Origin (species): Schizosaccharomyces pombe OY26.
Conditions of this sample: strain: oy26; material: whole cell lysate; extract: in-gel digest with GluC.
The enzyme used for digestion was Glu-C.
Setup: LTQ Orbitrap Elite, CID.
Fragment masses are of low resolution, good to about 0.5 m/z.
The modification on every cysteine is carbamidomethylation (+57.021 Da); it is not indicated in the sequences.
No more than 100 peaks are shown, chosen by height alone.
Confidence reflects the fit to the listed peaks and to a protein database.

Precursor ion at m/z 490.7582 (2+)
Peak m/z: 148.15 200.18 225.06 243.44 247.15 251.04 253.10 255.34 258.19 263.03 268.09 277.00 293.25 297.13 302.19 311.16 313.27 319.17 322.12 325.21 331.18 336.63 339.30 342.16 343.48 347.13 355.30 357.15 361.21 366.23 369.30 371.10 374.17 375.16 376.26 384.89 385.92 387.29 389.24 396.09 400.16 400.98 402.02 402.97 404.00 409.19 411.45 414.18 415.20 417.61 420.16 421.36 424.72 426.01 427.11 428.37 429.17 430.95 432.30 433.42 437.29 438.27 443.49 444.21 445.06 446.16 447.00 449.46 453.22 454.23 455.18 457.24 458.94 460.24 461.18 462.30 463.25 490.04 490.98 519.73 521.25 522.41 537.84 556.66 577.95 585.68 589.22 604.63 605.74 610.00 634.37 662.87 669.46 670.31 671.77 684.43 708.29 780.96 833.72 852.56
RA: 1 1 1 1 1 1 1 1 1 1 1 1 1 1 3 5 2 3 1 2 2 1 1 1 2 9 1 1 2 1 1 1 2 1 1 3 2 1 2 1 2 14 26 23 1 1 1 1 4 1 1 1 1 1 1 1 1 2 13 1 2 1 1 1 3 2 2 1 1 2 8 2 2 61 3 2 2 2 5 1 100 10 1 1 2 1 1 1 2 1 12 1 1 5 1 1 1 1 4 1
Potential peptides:
1. GAAFIPIYE | 99%
Theoretical neutral mass: 979.5015 Da | Precursor mass error: +0.4 ppm | Cleavages seen: 3 of 8 | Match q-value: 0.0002 | Observed mass: 979.502 Da | Stretches of unproven order: G1-F4, P6-I7, Y8-E9
Matched peaks:
y2: 311.16
a4: 319.17
b4: 347.13
a5: 432.30
b5: 460.24
b5 isotope: 461.18
y4: 521.25
y4 isotope: 522.41
y5: 634.37
b7: 670.31